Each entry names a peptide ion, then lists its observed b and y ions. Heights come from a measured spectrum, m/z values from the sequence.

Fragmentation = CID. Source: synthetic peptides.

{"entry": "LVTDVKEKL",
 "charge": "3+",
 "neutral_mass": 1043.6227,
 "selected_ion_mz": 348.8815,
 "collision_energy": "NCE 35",
 "mz_values": [132.1019,213.1598,259.1708,308.7050,314.2074,389.2395,416.7424,429.2344,457.2713,466.2766,517.3344,616.4028],
 "intensity_values": [1,23,1,100,1,4,41,25,6,76,2,2],
 "ann": ["y1","b2","y4++","y5++","b3","y3","y7++","b4","b8++","y8++","y4","y5"]}

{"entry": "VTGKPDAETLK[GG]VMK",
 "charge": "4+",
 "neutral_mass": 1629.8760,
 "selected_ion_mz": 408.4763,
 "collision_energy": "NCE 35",
 "mz_values": [147.1128,201.1234,278.1533,299.6634,310.1834,321.5162,335.1819,345.1952,366.7255,377.2217,383.5375,386.2398,399.7032,415.8884,417.2493,418.8945,450.2271,451.9173,458.5868,477.5939,481.7706,483.2926,495.5974,506.7691,511.2765,517.2892,574.8026,598.3195,619.3596,623.3290,627.8381,669.3566,677.3723,687.3765,732.4437,798.3992,833.4913,899.4469],
 "intensity_values": [9,12,15,2,9,2,2,2,4,23,2,6,22,1,5,6,10,8,6,80,2,2,6,29,100,3,3,1,15,11,4,2,7,2,2,1,1,2],
 "ann": ["y1","b2","y2","b6++","y4++","y7+++","b7++","y8+++","y5++","y3","y9+++","b4","b8++","y10+++","y6++","b11+++","b9++","b12+++","y11+++","y12+++","y7++","b5","b13+++","b10++","y13+++","y8++","y9++","b6","y4","y10++","b11++","b7","b12++","y11++","y5","b8","y6","b9"]}

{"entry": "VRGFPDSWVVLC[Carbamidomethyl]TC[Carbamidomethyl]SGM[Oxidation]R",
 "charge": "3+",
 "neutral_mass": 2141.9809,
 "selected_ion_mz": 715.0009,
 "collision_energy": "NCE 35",
 "mz_values": [230.6370,313.1983,322.1544,364.1467,379.1758,380.1928,444.1620,460.2667,466.2079,473.2325,500.7041,522.7667,550.2383,557.3195,572.3009,599.7725,626.2385,628.8430,672.3464,692.8121,708.8583,727.2862,736.3282,759.3784,793.8416,839.3975,842.3680,882.9135,887.3168,911.4242,915.9022,944.4130,945.4577,984.9419,1000.4009,1022.4635,1044.5261,1099.4692,1143.5946,1198.5377,1256.6786,1416.7092],
 "intensity_values": [2,4,6,2,17,6,19,6,38,19,21,62,28,9,100,13,57,92,36,66,23,49,8,51,13,72,11,53,92,25,9,11,38,26,45,11,28,19,26,4,11,2],
 "ann": ["b4++","b3","y2","y6++","y3","b7++","y7++","b4","y4","b8++","y8++","b9++","y9++","b5","b10++","y10++","y5","b11++","b6","y11++","b12++","y6","y12++","b7","y13++","b14++","y14++","b15++","y7","b16++","y15++","y16++","b8","b17++","y8","y17++","b9","y9","b10","y10","b11","b12"]}

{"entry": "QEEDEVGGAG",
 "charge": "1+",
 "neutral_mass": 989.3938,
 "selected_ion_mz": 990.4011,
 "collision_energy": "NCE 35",
 "mz_values": [489.2303,502.1780,604.2573,631.2206,730.2890,733.2999,787.3104,844.3319,862.3425,915.3690],
 "intensity_values": [2,4,2,5,38,2,14,17,1,100],
 "ann": ["y6","b4","y7","b5","b6","y8","b7","b8","y9","b9"]}

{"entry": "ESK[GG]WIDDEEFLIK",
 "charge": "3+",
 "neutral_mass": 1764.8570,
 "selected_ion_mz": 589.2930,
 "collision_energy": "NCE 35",
 "mz_values": [187.1441,217.0819,260.1969,260.6783,323.1532,325.1996,373.2809,379.6952,389.7209,437.2087,447.2344,459.2198,494.7222,504.7478,520.3494,559.2435,561.2899,623.7648,645.2991,649.3920,654.3295,697.2990,753.8410,758.3832,775.3985,778.4345,810.3831,818.9145,873.4101,893.4615,1008.4884,1121.5725],
 "intensity_values": [2,3,31,5,1,2,18,3,6,11,46,5,3,85,42,5,42,4,4,66,13,4,9,7,22,40,18,4,4,54,100,2],
 "ann": ["y3++","b2","y2","y4++","b4++","y5++","y3","b5++","y6++","b6++","y7++","b3","b7++","y8++","y4","b8++","y9++","b9++","b4","y5","y10++","b10++","b11++","b5","y11++","y6","b12++","y12++","b6","y7","y8","y9"]}

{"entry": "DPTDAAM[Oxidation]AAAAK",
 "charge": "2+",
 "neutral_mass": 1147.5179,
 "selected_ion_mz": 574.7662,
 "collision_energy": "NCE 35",
 "mz_values": [213.0870,218.1499,289.1870,289.6520,314.1347,325.1705,360.2242,418.2025,429.1616,431.2613,468.7264,500.1987,517.2527,578.2966,649.3338,718.2712,720.3709,789.3083,835.3978,860.3455,931.3826,936.4455,1002.4197],
 "intensity_values": [12,10,36,5,35,1,24,2,40,22,44,66,76,2,100,13,87,14,79,42,27,37,23],
 "ann": ["b2","y2","y3","y6++","b3","y7++","y4","y9++","b4","y5","y10++","b5","y11++","y6","y7","b7","y8","b8","y9","b9","b10","y10","b11"]}

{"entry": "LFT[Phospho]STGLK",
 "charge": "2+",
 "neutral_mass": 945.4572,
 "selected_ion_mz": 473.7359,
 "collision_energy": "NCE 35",
 "mz_values": [147.1128,260.1969,261.1598,317.2183,417.1939,418.2660,442.1738,505.2980,686.3121,687.2750,800.3590,833.3804],
 "intensity_values": [3,2,37,8,16,9,23,36,100,24,2,28],
 "ann": ["y1","y2","b2","y3","y7++","y4","b3","y5","y6","b6","b7","y7"]}

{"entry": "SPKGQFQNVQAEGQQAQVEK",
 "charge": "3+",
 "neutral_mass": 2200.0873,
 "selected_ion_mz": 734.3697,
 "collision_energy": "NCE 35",
 "mz_values": [276.1554,313.1870,370.2085,375.2238,387.2007,415.7220,444.2327,493.7563,498.2671,503.2824,508.7540,544.2725,557.7856,574.3195,593.3042,608.3018,645.3355,657.8255,686.3362,702.3781,714.8575,750.3655,773.3940,778.8868,814.3948,830.4366,849.9133,852.4210,887.4370,913.9426,916.4503,944.9610,963.4769,986.5054,1016.5007,1027.9982,1087.5378,1114.5640,1185.6011,1215.5964,1314.6437,1371.6652],
 "intensity_values": [16,6,2,36,2,2,20,42,8,33,7,16,44,53,42,32,10,89,24,36,7,16,17,7,51,19,45,8,100,57,1,7,66,30,49,68,58,14,7,38,6,2],
 "ann": ["y2","b3","b4","y3","b7++","y7++","y8++","b9++","b5","y4","y9++","y10++","b10++","y5","b11++","y11++","b6","b12++","b13++","y6","y13++","b14++","b7","y14++","b15++","y7","b16++","y15++","b8","b17++","y16++","y17++","b18++","b9","y9","b19++","y10","b10","b11","y11","b12","b13"]}

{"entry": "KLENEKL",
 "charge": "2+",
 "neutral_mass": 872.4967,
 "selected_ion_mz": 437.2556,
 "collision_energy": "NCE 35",
 "mz_values": [132.1019,242.1863,243.1396,260.1969,371.2289,373.2082,485.2718,503.2824,614.3144,632.3250,742.4094,745.4091],
 "intensity_values": [12,17,12,29,83,17,12,25,67,50,75,100],
 "ann": ["y1","b2","b4++","y2","b3","y6++","b4","y4","b5","y5","b6","y6"]}

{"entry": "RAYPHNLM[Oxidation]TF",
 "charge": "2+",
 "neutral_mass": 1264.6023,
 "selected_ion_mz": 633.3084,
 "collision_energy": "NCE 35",
 "mz_values": [228.1455,267.1339,313.1639,370.1854,391.2088,414.1693,426.7274,488.2616,500.2451,519.7393,527.2534,550.7689,625.3205,641.2963,739.3634,778.3552,852.4475,875.4080,999.4829,1038.4713],
 "intensity_values": [4,4,3,28,39,8,38,5,100,2,7,41,43,1,21,4,31,34,7,2],
 "ann": ["b2","y2","b5++","b6++","b3","y3","b7++","b4","b8++","y8++","y4","b9++","b5","y5","b6","y6","b7","y7","b8","y8"]}

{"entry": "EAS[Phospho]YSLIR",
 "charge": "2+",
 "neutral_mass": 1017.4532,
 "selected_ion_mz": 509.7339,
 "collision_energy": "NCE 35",
 "mz_values": [175.1190,201.0870,244.6632,288.2030,326.1949,368.0854,401.2871,409.6940,445.2126,488.3191,618.1807,651.3824,731.2648,818.3808,844.3488,889.4179],
 "intensity_values": [56,4,1,94,1,3,52,10,5,100,2,12,2,9,1,1],
 "ann": ["y1","b2","y4++","y2","y5++","b3","y3","y6++","y7++","y4","b5","y5","b6","y6","b7","y7"]}

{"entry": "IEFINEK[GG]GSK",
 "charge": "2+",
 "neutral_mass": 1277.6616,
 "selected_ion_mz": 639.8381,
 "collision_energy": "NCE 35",
 "mz_values": [234.1448,243.1339,291.1663,388.6985,390.2024,445.2405,503.2864,518.7747,533.3042,566.7853,583.2960,617.3293,662.3468,746.3719,776.3897,889.4738,1036.5422,1132.5634,1165.5847],
 "intensity_values": [2,34,1,2,38,13,13,100,34,2,35,18,14,24,78,31,56,13,1],
 "ann": ["y2","b2","y3","y6++","b3","y7++","b4","y8++","y4","b9++","y9++","b5","y5","b6","y6","y7","y8","b9","y9"]}

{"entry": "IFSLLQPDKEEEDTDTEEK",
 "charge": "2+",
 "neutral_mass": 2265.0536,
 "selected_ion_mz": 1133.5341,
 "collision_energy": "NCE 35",
 "mz_values": [348.1918,461.2758,506.2457,574.3599,621.2726,702.4185,722.3203,782.8285,799.4713,823.4014,837.3472,880.9149,914.4982,931.4387,959.9418,966.3898,995.9600,1003.4578,1042.5931,1060.4813,1076.9921,1095.4324,1171.6357,1224.4750,1300.6783,1352.5699,1429.7209,1467.5969,1544.7479,1564.6497,1645.7955,1692.7083,1760.8225,1805.7924,1990.9127],
 "intensity_values": [4,5,22,8,5,10,34,8,1,2,15,1,4,5,10,10,4,33,2,7,3,10,8,8,8,19,7,4,18,100,2,3,12,4,4],
 "ann": ["b3","b4","y4","b5","y5","b6","y6","y13++","b7","b14++","y7","b15++","b8","b16++","y16++","y8","b17++","y17++","b9","b18++","y18++","y9","b10","y10","b11","y11","b12","y12","b13","y13","b14","y14","b15","y15","b17"]}